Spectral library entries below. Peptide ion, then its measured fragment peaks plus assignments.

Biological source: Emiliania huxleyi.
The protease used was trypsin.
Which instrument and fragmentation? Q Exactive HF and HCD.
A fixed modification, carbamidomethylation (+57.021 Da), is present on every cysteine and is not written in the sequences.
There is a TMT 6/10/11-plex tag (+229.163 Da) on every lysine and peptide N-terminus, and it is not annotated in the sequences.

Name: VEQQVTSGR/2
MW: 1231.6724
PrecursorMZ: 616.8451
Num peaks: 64
100.104 2
112.087 5 imm R-NH3
115.087 5
116.071 5
158.093 16 y1-NH3
172.108 4
173.150 11
175.119 23 y1
175.156 3
176.160 8
183.113 2
186.153 8
188.160 8
215.114 4 y2-NH3
229.167 4
230.170 100 tag ion
232.141 3 y2
240.098 6
245.181 4
247.197 3
248.181 21
257.124 3
258.109 2
263.192 5
273.212 3
293.674 3
301.208 5
301.244 16 a1
302.146 3 y3-NH3
302.187 3
317.202 3
319.173 3 y3
329.239 18 b1
331.218 3
343.254 2
358.229 4
359.212 3
368.157 6
376.276 11
403.194 2 y4-NH3
420.220 3 y4
430.287 4 a2
446.246 3
457.298 3
458.281 13 b2
475.308 3
519.289 2 y5
544.367 5
558.345 3 a3
586.340 10 b3
587.428 5
603.367 4
645.414 2
714.399 9 b4
775.406 3 y7
813.468 4 b5
904.450 6 y8
914.514 2 b6
1003.517 3
1074.708 3
1075.550 7
1076.715 3
1077.563 4
1078.563 5
Est. probability: 99%

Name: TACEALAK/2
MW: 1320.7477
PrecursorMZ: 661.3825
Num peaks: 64
101.071 2
116.071 4
144.077 3
157.097 5
158.092 3
172.072 3
173.150 13
175.119 10
175.156 3
176.160 8
185.092 4
186.153 7
188.160 10
203.066 2
217.082 3
229.167 4
230.170 100 tag ion
232.075 2
248.181 9
259.197 2
273.212 3
282.109 3
286.151 3
287.192 6
300.119 5
301.244 5
303.178 11
303.223 12 a1
329.239 6
331.218 22 b1
345.197 7
361.117 5 internal ACE
374.260 5 a2
376.276 33 y1
402.255 13 b2
430.286 2 y2-NH3
432.221 4
433.298 3
447.313 21 y2
463.308 5
504.189 1
520.329 17
534.292 4 a3
559.329 7
560.398 9 y3
562.286 7 b3
631.435 8 y4
633.414 5
634.417 6
663.335 7 a4
691.328 11 b4
749.443 1
760.475 3 y5
762.365 14 b5
847.454 2 a6
875.449 11 b6
888.486 2
889.491 3
920.506 4 y6
946.488 5 b7
991.544 5 y7
1164.623 3
1166.637 4
1167.636 4
Est. probability: 99%

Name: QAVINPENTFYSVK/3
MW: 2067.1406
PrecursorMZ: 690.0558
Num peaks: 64
120.081 36 imm F
136.076 24 imm Y
153.066 5
159.092 14
167.082 5
171.077 4
173.150 6
175.087 4
175.119 3
176.160 4
185.092 5
186.153 4
188.160 3
195.077 8
198.087 11 internal NT-H2O
199.071 5
199.108 29 internal PE-CO
212.103 5 internal NP
216.098 17 internal NT
221.129 9
227.103 39 internal PE
228.134 10 internal IN
230.170 60 tag ion
247.197 3
248.181 7
250.674 4
254.114 4
283.144 6
309.119 3
317.161 4
318.145 3
323.135 5 internal NPE-H2O
324.119 4
330.234 9 a1
331.255 4
341.146 21 internal NPE
358.229 30 b1
359.249 4 y1-NH3
375.272 3
376.276 100 y1
380.193 3
401.271 8 a2
406.172 5
424.183 16
426.761 5
429.266 63 b2
475.344 31 y2
482.769 8
500.339 12 a3
504.335 3
526.230 3 internal NTFY
528.334 91 b3
545.314 4
562.376 58 y3
575.371 6
589.822 4
613.424 3 a4
641.419 47 b4
710.439 3
725.440 32 y4
727.471 3 a5
755.461 64 b5
872.508 5 y5
981.558 8 b7
Est. probability: 99%

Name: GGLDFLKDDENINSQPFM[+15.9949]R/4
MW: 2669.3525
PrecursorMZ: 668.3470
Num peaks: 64
101.071 5 imm Q
102.055 5 imm E
110.072 6
120.081 41 imm F
136.076 12
158.093 7 y1-NH3
169.097 5
173.150 6
175.119 31 y1
183.113 5
183.149 18
185.056 5
186.153 6
188.160 5
200.140 5
202.082 5
211.144 11
213.087 5
217.134 9
226.083 10
228.135 6
230.170 100 tag ion
248.181 19
251.643 5 y4-CH4SO 2+
258.156 6 y2-CH4SO
283.642 6 y4 2+
317.202 5
343.255 5
344.213 8 b2
359.213 13
376.276 52
390.714 6
405.225 8 y3-CH4SO
429.303 5 a3
447.313 7
457.297 9 b3
458.281 8
472.297 8
475.345 15
485.251 7
502.278 50 y4-CH4SO
565.259 11
566.276 21 y4
572.325 49 b4
573.308 18
581.374 5
585.381 14
588.320 7 internal KDD
595.371 15 b7 2+
642.330 11
650.391 5
651.375 8
652.885 12 b8 2+
660.340 24
678.342 10
710.398 15 b9 2+
717.366 8 y6-CH4SO
719.392 12 b5
773.424 7
775.422 5
831.408 6 y7-CH4SO
831.941 12 b11 2+
887.467 6
888.479 22 b12 2+
Est. probability: 99%

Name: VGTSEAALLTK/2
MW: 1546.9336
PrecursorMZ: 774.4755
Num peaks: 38
173.150 7
175.157 1
176.160 5
186.153 8
188.160 7
229.167 5
230.170 100 tag ion
288.119 1 internal SEA
300.241 1
301.244 21 a1
329.239 23 b1
359.249 1 y1-NH3
376.276 24 y1
386.260 10 b2
443.282 4
459.313 5 a3
477.324 22 y2
487.307 7 b3
546.346 3 a4
556.330 3 b4-H2O
574.340 8 b4
590.408 15 y3
675.388 8 a5
685.372 3 b5-H2O
703.383 13 b5
703.493 8 y4
817.461 3 a7
845.456 22 b7
845.565 4 y6
958.542 16 b8
974.606 1 y7
1061.641 2 y8
1071.624 4 b9
1219.709 4 y10
1390.809 2
1391.822 2
1392.825 2
1393.826 2
Est. probability: 99%

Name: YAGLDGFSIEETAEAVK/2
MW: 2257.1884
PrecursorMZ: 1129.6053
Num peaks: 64
119.312 1
120.081 11 imm F
136.076 5 imm Y
158.847 2
159.092 2
173.092 2 internal TA
173.150 6
175.119 3
175.157 2
176.160 6
177.102 1
186.153 10
188.160 11
195.077 1
201.087 2 internal AE
229.167 3
230.170 100 tag ion
247.197 2
248.181 2
259.093 2 internal EE
273.213 2
273.448 1
301.208 2
301.244 2
329.240 2
359.251 1 y1-NH3
365.239 22 a1
376.276 38 y1
388.241 1
393.234 35 b1
412.907 1
413.167 2
416.235 10
423.270 2
436.277 8 a2
464.271 19 b2
475.345 14 y2
511.760 2
521.293 24 b3
546.381 19 y3
556.294 2
593.974 1
606.382 5 a4
634.377 6 b4
675.426 3 y4
695.474 1
746.461 2 y5
749.404 24 b5
778.376 1
806.425 3 b6
861.445 2
902.564 2
903.503 2
925.499 2 a7
953.492 6 b7
976.553 2 y7
1022.515 3 b8-H2O
1040.526 5 b8
1105.596 2 y8
1239.238 2
1316.589 2
1376.310 2
1405.969 9
1406.058 2
Est. probability: 99%